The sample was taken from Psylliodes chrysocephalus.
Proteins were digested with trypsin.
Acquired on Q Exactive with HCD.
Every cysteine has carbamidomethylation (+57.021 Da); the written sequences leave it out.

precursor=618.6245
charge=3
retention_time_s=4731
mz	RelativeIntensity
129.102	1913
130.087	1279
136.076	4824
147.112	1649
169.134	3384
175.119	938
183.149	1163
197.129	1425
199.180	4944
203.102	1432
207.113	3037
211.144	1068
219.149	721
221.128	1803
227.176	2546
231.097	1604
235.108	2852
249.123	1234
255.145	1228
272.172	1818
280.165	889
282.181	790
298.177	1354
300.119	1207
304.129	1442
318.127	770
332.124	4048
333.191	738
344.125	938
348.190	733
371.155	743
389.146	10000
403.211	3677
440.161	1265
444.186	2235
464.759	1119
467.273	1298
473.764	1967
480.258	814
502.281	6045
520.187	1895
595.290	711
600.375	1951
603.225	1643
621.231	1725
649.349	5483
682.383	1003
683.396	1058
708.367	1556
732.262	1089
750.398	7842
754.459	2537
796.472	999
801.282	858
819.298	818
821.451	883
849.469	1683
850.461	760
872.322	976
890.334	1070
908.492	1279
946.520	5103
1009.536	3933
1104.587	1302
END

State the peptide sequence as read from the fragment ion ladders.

The precursor is at m/z 618.6245, its charge is 3+, and its neutral mass is 1852.852 Da.

The y ladder begins at 19.018 (water plus a proton) and is read from the C-terminus:
y1 175.119: +156.101 = R
y2 272.172: +97.053 = P
y3 403.211: +131.039 = M
y4 502.281: +99.070 = V
y5 649.349: +147.068 = F
y6 750.398: +101.049 = T
y7 849.469: +99.071 = V
y8 946.520: +97.051 = P
y10 1104.587: +158.067 = maybe A + S, or G + T; order not shown
Gap from the last y ion to MH+: 749.27 = a gap, not read here

b series, N-terminal residue first, counted from a proton (1.007):
b 332.124: +331.117 = a gap, not read here
b 389.146: +57.022 = G
b 520.187: +131.041 = M
b 621.231: +101.044 = T

Across the two ladders, b 621.231 to the complement of y 1104.587: 129.05 = E

Partial sequence: [gap 331.117]GMTE[gap 158.067]PVTFVMPR.

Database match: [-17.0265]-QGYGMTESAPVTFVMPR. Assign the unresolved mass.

Gap 331.117 -> [-17.0265]-QGY (331.117)
Gap 158.067 -> SA (158.069)
Whole peptide: calculated 1852.849 Da, measured 1852.852.

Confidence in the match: 99%
Peak identities: 136.076 [imm. Y], 169.134 [int. PV-CO], 175.119 [y1], 197.129 [int. PV], 203.102 [int. TE-CO], 221.128 [int. TF-CO], 231.097 [int. TE], 249.123 [int. TF], 255.145 [y2-NH3], 272.172 [y2], 280.165 [int. PVT-H2O], 298.177 [int. PVT], 300.119 [int. TES-H2O], 304.129 [a3], 318.127 [int. TES], 332.124 [b3], 348.190 [int. VTF], 389.146 [b4], 403.211 [y3], 464.759 [y8-H2O^2], 473.764 [y8^2], 502.281 [y4], 520.187 [b5], 603.225 [b6-H2O], 621.231 [b6], 649.349 [y5], 732.262 [b7-H2O], 750.398 [y6], 819.298 [b8-H2O], 849.469 [y7], 890.334 [b9-H2O], 946.520 [y8], 1104.587 [y10]